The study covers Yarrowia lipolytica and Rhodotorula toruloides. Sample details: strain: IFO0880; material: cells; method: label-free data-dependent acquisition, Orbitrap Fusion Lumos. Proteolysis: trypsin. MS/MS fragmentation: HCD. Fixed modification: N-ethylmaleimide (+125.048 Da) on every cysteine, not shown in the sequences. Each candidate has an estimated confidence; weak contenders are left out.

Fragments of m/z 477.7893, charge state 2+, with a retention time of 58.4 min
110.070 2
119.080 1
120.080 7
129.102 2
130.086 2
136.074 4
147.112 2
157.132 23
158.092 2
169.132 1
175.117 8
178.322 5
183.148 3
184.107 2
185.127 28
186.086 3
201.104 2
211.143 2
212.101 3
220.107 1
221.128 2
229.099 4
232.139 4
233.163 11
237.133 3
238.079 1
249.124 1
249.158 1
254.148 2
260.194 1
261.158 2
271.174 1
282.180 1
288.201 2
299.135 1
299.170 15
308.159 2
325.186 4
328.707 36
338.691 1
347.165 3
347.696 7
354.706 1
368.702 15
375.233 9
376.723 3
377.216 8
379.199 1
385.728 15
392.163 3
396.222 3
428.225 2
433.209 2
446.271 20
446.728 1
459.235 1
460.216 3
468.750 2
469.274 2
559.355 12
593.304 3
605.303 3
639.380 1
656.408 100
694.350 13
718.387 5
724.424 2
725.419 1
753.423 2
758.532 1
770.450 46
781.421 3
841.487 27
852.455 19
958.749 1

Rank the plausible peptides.
IANPLASIR
Confidence: very high
Lower-ranked matches: none in contention

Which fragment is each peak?
175.117 = y1; 288.201 = y2; 375.233 = y3; 446.271 = y4; 559.355 = y5; 656.408 = y6; 328.707 = y6++; 770.450 = y7; 385.728 = y7++; 841.487 = y8; 185.127 = b2; 299.170 = b3; 396.222 = b4; 158.092 = y1-NH3; 639.380 = y6-NH3; 753.423 = y7-NH3; 376.723 = y7-H2O++; 377.216 = y7-NH3++; 379.199 = b4-NH3; 157.132 = a2; 271.174 = a3; 469.274 = precursor-NH3++; 183.148 = int(PL-CO); 184.107 = int(NP-CO); 186.086 = int(AN); 211.143 = int(PL); 212.101 = int(NP); 282.180 = int(PLA); 325.186 = int(NPL)

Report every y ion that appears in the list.
y1, y2, y3, y4, y5, y6, y7 and y8.

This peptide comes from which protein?
Homoisocitrate dehydrogenase (Rt10032_c02g1223, A0A511KBA0, Rhodotorula toruloides), residues 308 to 316; the same sequence is also encoded elsewhere (other genes: 2).

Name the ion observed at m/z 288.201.
m/z 288.201: y2, the last 2 residues (IR), charge 1+.

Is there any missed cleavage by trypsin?
No missed cleavages.